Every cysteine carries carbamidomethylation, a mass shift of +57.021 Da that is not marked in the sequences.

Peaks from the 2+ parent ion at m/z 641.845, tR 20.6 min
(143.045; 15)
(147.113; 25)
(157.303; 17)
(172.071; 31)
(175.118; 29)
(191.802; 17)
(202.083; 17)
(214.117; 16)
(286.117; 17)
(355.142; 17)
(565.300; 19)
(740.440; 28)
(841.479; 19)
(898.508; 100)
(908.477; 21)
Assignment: GNNVGTHTTLLR (near certain, 99%)
Modified residues: none | Explained intensity: 62% | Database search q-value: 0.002 | Precursor neutral mass: 1281.675 Da
Explained peaks: 172.071 b2, 175.118 y1, 214.117 internal NV, 286.117 b3, 740.440 y6, 841.479 y7, 898.508 y8

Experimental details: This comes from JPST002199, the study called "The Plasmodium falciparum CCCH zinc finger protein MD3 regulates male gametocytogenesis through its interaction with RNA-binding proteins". The study asks how the CCCH zinc finger protein MD3 controls male gametocyte development in Plasmodium falciparum. Proximity labelling (BioID) of MD3 in gametocytes, followed by mass spectrometry of the biotinylated proteins, was used to map its interaction network. Recorded for this sample: organism: Plasmodium falciparum. Protein cleavage by trypsin. The fragments were produced by HCD.